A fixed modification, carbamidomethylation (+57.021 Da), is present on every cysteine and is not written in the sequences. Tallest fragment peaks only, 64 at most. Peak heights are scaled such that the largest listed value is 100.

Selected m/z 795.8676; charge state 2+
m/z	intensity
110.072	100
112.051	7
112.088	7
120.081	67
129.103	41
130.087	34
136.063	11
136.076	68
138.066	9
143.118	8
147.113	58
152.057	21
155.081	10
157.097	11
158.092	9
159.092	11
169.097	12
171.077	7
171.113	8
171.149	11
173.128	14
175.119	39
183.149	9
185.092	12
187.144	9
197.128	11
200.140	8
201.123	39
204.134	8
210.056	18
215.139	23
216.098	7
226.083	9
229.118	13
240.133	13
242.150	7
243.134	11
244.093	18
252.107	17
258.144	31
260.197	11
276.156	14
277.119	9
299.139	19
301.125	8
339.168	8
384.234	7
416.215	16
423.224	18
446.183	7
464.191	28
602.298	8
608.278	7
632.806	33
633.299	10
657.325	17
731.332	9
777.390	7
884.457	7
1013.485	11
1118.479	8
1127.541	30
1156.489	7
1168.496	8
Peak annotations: y1 +K = 147.113, y2 +E = 276.156, y3 +F = 423.224, y5 +SF = 657.325, y7 +NI = 884.457, y8 +E = 1013.485, y9 +N = 1127.541, y10^2+ +H = 632.806, b3 +YYH = 464.191, b9 = 1168.496, y1-18 = 129.103, y1-17 = 130.087, y2-18 = 258.144, b3-18 = 446.183, a2 = 299.139, int(IS-28) = 173.128, int(IS) = 201.123, int(NE-28) = 216.098, int(NE-18) = 226.083, int(NE) = 244.093, int(HN) = 252.107, int(FE) = 277.119, imm H = 110.072, imm F = 120.081, imm Y = 136.076
Proposed sequence: YYHNENISFFEK - 99%
Elemental formula: C75H99N17O22
Intensity explained: 62%
Bonds covered: 8 of 11
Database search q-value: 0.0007
Precursor neutral mass: 1589.721 Da
Residues whose order the peaks leave open: N6-I7, S8-F9

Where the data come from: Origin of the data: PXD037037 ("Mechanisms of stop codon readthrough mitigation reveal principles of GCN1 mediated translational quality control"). The study covers Caenorhabditis elegans and Homo sapiens. Enzyme used for proteolysis: trypsin. The instrument in this experiment was Q Exactive HF; ions were fragmented by HCD.